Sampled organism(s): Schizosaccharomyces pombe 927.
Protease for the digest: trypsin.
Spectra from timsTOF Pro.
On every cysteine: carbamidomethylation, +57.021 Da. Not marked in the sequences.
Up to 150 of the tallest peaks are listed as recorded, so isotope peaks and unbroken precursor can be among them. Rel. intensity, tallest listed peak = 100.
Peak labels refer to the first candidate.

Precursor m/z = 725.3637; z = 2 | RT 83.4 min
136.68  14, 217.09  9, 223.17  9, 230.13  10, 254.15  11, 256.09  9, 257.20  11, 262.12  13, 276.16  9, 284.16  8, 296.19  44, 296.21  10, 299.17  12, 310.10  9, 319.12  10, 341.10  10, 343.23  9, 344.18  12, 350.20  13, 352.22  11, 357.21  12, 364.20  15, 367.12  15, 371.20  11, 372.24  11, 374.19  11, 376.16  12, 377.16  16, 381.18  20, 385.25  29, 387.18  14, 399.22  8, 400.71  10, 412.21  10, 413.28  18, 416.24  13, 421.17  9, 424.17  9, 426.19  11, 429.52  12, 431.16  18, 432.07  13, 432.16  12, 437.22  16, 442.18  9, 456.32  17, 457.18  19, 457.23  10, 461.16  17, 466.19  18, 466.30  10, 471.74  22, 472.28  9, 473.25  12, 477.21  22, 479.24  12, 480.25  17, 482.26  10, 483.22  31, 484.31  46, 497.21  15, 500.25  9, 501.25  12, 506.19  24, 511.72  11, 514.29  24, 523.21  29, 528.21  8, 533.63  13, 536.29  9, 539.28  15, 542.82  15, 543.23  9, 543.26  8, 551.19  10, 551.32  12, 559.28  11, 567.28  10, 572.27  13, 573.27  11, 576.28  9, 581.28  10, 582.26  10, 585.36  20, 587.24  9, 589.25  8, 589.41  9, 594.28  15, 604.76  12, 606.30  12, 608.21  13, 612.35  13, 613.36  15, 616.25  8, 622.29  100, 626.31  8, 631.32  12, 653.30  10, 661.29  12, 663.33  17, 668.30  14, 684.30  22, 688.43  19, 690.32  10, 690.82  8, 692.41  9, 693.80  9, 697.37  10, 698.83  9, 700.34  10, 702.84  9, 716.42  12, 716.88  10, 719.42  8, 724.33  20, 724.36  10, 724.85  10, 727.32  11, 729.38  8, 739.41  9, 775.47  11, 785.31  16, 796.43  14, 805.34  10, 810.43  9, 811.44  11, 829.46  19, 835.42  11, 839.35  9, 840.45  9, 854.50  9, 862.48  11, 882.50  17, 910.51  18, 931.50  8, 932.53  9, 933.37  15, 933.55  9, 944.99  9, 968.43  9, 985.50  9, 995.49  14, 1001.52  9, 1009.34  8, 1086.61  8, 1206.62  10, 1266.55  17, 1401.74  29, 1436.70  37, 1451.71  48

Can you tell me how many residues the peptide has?
14 residues.

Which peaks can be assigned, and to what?
319.12 y3 +GNE; 466.19 y4 +F; 523.21 y5 +G; 622.29 y6 +V; 385.25 b4; 484.31 b5 +V; 613.36 b6 +E; 506.19 y5-NH3; 296.19 b3-H2O; 466.30 b5-H2O; 810.43 b8-H2O; 910.51 b9-NH3; 456.32 a5; 585.36 a6; 262.12 internal GFG; 376.16 internal GFGN

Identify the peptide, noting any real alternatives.
  LSLAVENTVGFGNE (99%)

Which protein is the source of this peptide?
E3 ubiquitin-protein ligase pub3 (pub3, O14326), residues 773 to 786.